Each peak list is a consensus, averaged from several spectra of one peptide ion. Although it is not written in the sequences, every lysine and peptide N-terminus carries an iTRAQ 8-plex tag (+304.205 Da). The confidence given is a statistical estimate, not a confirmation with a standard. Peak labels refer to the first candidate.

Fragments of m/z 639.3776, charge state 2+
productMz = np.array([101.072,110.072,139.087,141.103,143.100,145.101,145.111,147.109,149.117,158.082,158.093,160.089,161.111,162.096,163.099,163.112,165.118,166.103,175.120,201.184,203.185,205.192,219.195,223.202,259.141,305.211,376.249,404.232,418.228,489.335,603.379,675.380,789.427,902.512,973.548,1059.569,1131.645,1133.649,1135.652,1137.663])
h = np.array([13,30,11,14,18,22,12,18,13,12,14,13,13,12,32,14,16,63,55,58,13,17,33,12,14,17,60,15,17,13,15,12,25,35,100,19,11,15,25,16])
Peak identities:
* 175.120 = y1 +R
* 675.380 = y6
* 789.427 = y7 +N
* 902.512 = y8 +L
* 376.249 = b1 +A
* 489.335 = b2 +L
* 603.379 = b3 +N
* 158.093 = y1-NH3
* 259.141 = y2-NH3
* 101.072 = immonium Q
* 305.211 = tag ion
Top hit: ALNASQLTR (0.99)
Bond coverage: 4 of 8
Organism: Escherichia coli
Order taken from the database: A4-T8

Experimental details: The sample derives from Escherichia coli. Spectra were acquired by HCD fragmentation.